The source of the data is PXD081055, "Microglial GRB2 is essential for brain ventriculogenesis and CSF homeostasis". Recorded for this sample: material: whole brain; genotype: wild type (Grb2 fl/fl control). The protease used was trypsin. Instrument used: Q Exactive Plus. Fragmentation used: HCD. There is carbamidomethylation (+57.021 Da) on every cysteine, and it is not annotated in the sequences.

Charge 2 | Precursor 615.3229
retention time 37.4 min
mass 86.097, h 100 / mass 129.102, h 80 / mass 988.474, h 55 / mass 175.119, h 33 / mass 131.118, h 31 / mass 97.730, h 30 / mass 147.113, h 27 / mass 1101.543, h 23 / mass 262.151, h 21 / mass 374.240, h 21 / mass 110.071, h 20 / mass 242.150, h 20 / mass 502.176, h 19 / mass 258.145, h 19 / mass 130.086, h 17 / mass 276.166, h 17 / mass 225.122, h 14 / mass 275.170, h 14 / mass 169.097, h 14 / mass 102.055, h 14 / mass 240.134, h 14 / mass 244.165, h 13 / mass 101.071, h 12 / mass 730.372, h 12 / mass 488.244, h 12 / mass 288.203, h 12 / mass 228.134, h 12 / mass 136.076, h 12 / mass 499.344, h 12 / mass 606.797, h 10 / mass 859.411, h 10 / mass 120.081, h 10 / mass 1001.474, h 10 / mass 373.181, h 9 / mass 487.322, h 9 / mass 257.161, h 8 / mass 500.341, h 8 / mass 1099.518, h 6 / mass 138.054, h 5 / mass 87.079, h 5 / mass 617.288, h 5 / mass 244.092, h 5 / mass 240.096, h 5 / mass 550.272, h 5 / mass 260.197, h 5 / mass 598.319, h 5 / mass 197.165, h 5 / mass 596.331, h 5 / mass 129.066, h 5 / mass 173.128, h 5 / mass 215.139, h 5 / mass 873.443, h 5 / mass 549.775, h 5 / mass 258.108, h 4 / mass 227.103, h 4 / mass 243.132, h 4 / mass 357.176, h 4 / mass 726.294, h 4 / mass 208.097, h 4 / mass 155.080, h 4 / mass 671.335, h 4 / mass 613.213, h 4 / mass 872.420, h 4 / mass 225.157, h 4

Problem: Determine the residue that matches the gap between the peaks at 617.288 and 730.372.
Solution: The separation is 113.084, consistent with leucine or isoleucine (L/I) at residue mass 113.084.

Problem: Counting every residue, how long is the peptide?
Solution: Number of residues: 10.

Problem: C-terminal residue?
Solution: R (arginine).

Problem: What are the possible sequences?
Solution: KLEELEPESR - 99%

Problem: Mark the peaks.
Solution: imm. L/I (86.097) | y1 (175.119) | y9 (1101.543) | y2 (262.151) | imm. E (102.055) | y6 (730.372) | y4 (488.244) | y7 (859.411) | y3-H2O (373.181) | y5 (617.288) | b5-NH3 (596.331) | y6-NH3++ (357.176) | b2-NH3 (225.157)

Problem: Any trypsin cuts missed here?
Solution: 1, C-terminal to K1.